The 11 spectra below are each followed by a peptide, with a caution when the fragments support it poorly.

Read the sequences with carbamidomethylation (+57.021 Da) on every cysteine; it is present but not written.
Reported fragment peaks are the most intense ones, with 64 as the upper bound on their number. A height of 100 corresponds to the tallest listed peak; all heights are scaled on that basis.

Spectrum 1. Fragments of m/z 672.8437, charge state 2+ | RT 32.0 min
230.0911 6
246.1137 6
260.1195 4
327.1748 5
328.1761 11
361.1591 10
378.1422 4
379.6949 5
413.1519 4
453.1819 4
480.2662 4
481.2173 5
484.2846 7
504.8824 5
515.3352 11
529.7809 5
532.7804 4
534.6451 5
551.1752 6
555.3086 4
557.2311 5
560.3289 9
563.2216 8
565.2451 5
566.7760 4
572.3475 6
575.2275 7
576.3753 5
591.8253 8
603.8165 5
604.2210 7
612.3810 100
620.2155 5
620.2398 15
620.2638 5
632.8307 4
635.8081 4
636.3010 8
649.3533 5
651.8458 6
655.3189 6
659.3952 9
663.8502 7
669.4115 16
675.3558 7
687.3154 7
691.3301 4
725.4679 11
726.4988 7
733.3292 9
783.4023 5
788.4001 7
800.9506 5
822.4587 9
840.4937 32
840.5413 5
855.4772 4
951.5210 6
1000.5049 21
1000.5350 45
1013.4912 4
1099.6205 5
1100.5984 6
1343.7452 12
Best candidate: unknown
Observed mass: 1343.673 Da

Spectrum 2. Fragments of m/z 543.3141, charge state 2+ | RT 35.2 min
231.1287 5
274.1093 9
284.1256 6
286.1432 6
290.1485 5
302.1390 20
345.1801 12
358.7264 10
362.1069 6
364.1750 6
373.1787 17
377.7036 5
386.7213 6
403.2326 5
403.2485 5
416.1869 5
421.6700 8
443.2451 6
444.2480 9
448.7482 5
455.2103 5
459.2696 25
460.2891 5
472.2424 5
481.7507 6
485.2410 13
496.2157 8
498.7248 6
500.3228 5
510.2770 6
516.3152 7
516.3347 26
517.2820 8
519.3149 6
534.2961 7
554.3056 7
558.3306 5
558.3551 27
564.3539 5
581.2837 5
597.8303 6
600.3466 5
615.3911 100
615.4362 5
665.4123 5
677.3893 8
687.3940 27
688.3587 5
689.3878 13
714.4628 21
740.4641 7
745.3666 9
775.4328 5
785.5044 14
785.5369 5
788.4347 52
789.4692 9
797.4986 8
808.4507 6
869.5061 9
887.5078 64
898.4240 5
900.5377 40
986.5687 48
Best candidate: VVVTEVLGGGR, 0.70
Observed mass: 1084.614 Da
Labelled peaks: 887.5078 (y9) | 788.4347 (y8) | 986.5687 (y10) | 687.3940 (y7) | 459.2696 (y5) | 869.5061 (y9-H2O) | 444.2480 (y9++) | 740.4641 (b7) | 558.3306 (y6)

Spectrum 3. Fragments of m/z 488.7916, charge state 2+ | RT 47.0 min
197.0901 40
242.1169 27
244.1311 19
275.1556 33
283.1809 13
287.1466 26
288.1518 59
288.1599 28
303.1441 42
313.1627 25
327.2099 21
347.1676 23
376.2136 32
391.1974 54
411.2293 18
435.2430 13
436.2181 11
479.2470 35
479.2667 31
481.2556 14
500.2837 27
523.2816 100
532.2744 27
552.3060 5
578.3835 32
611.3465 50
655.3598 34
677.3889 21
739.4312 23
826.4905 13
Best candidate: no reliable match
Observed mass: 975.569 Da

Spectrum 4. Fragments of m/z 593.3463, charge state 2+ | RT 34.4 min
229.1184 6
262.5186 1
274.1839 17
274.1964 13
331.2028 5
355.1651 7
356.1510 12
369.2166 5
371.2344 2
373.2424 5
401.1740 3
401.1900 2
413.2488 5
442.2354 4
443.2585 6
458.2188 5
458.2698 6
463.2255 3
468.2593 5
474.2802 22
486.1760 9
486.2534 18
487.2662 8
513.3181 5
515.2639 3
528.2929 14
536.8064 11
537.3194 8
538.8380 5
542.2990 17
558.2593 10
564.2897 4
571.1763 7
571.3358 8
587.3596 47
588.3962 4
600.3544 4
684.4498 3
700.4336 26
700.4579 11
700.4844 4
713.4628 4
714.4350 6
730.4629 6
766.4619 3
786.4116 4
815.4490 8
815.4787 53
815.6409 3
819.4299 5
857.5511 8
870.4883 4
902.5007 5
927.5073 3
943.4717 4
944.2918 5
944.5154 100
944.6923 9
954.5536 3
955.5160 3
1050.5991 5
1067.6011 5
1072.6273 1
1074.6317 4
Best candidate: LKEDILAEVR, 0.75
Observed mass: 1184.678 Da
Labelled peaks: 944.5154 (y8) | 587.3596 (y5) | 700.4336 (y6) | 486.2534 (b4) | 274.1839 (y2) | 528.2929 (y9-NH3++) | 536.8064 (y9++) | 815.4490 (y7) | 371.2344 (b3)

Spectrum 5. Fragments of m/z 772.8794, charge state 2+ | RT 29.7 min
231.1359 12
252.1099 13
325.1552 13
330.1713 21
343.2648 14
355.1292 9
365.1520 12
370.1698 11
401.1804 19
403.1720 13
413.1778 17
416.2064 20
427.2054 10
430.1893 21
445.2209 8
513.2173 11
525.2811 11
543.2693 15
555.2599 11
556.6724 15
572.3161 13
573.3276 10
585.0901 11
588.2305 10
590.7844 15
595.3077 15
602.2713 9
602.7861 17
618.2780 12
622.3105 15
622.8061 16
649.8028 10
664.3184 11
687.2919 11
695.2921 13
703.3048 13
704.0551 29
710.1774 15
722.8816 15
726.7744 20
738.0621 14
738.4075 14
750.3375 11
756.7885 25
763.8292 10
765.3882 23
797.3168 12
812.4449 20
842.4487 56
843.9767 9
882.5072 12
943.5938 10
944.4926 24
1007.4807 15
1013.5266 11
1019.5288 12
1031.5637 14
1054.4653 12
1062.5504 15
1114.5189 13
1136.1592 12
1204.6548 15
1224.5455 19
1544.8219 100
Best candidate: VMANADTPEDAIAAR, 0.25
Observed mass: 1543.744 Da
Labelled peaks: 842.4487 (y8) | 622.3105 (y12++) | 703.3048 (b7) | 602.2713 (b6)

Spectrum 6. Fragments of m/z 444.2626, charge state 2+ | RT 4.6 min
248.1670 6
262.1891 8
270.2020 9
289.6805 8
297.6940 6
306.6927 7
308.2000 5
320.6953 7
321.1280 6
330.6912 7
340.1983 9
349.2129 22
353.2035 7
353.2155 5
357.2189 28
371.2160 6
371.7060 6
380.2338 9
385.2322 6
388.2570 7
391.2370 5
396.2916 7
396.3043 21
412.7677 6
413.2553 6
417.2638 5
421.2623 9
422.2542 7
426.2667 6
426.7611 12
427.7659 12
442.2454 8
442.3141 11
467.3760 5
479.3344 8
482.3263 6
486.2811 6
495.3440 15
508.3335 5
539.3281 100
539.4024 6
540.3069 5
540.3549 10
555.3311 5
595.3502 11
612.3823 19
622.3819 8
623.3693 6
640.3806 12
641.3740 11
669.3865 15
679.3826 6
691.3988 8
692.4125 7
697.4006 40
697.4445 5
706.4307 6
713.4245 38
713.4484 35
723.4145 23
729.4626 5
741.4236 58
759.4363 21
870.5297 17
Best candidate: unknown
Observed mass: 886.511 Da

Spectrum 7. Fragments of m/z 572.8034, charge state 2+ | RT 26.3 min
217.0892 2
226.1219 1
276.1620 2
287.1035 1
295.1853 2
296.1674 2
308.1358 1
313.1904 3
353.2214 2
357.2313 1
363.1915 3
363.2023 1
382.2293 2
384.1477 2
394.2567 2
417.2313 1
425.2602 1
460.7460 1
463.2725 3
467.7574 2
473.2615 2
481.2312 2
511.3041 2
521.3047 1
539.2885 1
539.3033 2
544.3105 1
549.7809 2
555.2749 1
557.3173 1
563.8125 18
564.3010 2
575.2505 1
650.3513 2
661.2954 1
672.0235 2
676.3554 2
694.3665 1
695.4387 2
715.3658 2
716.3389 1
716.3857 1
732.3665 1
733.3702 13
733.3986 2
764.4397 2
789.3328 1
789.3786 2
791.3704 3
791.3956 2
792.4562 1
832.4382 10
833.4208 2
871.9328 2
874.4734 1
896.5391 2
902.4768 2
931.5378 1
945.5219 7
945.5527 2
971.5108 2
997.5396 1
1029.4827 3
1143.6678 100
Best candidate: QAIVCPISEK, 0.60
Observed mass: 1143.592 Da
Labelled peaks: 563.8125 (p-H2O++) | 733.3702 (y6) | 832.4382 (y7) | 945.5219 (y8) | 313.1904 (b3) | 363.1915 (y3) | 276.1620 (y2) | 296.1674 (b3-NH3) | 473.2615 (y8++) | 564.3010 (p-NH3++) | 716.3389 (y6-NH3)

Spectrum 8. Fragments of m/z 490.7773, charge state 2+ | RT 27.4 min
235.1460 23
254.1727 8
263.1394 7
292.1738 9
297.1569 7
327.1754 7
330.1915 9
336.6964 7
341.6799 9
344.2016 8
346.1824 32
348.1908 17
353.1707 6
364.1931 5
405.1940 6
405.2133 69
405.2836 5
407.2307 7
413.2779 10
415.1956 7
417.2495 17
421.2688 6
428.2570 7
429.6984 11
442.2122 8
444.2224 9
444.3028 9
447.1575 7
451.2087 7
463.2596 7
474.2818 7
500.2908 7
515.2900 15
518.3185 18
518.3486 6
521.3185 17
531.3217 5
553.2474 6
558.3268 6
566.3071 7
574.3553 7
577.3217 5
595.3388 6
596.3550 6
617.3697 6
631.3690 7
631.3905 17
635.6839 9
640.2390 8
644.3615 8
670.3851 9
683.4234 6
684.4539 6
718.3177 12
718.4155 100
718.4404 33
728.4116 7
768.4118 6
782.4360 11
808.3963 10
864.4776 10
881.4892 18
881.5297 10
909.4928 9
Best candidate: VYSLIGSGGK, 0.85
PTMs: none; Precursor error: +6.3 ppm; Observed mass: 979.540 Da
Labelled peaks: 718.4155 (y8) | 405.2133 (y5) | 235.1460 (a2) | 881.4892 (y9) | 348.1908 (y4) | 500.2908 (y6-H2O) | 263.1394 (b2) | 463.2596 (b4)

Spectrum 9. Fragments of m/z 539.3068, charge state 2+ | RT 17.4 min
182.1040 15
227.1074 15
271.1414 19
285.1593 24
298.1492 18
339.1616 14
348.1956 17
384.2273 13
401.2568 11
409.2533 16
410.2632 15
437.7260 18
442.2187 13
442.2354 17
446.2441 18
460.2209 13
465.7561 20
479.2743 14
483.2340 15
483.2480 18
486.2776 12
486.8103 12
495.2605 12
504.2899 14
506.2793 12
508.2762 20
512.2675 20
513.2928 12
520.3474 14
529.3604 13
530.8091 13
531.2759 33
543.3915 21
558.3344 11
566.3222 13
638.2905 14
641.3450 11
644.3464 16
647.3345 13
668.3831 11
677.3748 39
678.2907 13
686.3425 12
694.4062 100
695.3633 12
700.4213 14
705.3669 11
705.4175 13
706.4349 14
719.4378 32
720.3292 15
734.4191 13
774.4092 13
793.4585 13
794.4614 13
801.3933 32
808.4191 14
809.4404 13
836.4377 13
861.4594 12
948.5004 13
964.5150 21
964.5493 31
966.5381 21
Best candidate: LGNVFQGSKK, 0.30
Observed mass: 1076.599 Da
Labelled peaks: 677.3748 (y6-NH3) | 285.1593 (b3) | 964.5150 (y9) | 384.2273 (b4) | 793.4585 (y7) | 794.4614 (y7 isotope) | 401.2568 (y4-H2O) | 641.3450 (b6-H2O)

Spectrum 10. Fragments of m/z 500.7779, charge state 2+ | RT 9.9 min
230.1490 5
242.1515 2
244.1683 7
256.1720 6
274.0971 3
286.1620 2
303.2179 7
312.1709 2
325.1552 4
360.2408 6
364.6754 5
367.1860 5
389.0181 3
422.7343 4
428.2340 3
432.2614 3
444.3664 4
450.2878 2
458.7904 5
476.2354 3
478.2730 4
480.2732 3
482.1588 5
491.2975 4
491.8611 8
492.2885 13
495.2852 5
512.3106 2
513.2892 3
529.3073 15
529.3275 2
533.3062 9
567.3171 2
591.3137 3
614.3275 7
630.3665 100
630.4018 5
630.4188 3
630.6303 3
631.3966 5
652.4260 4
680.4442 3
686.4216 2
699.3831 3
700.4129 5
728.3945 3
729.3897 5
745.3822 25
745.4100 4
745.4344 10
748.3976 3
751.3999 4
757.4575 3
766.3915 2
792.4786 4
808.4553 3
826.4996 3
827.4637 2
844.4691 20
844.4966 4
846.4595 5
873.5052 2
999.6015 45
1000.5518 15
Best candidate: GVVDPETKR, 0.70
Observed mass: 999.541 Da
Labelled peaks: 630.3665 (y5) | 745.3822 (y6) | 844.4691 (y7) | 1000.5518 (p) | 533.3062 (y4) | 303.2179 (y2) | 256.1720 (b3) | 364.6754 (y6-NH3++) | 422.7343 (y7++)

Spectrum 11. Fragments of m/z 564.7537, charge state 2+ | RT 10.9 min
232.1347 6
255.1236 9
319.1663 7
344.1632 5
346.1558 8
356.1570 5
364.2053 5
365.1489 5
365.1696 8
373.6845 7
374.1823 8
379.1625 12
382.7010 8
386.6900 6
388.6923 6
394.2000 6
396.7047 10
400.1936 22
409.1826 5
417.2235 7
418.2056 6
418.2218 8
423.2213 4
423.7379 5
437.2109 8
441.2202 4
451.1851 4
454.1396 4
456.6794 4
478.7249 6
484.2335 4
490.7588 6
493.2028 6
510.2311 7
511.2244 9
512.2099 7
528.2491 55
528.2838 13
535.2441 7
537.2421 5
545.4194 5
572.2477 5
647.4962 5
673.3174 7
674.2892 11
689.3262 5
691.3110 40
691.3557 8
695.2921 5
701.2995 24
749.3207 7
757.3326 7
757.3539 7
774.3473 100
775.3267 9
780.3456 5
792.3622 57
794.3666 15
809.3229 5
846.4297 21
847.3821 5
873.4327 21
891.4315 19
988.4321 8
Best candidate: no reliable match
Observed mass: 1127.493 Da

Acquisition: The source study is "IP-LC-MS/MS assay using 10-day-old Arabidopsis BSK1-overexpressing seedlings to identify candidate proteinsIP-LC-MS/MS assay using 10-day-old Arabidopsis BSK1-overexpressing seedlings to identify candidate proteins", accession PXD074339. The sample comes from Arabidopsis thaliana. The sample: material: seedlings; time: 10 days; extract: anti-GFP immunoprecipitation. Proteins were cut into peptides with trypsin. Instrument = timsTOF Pro; fragmentation = CID.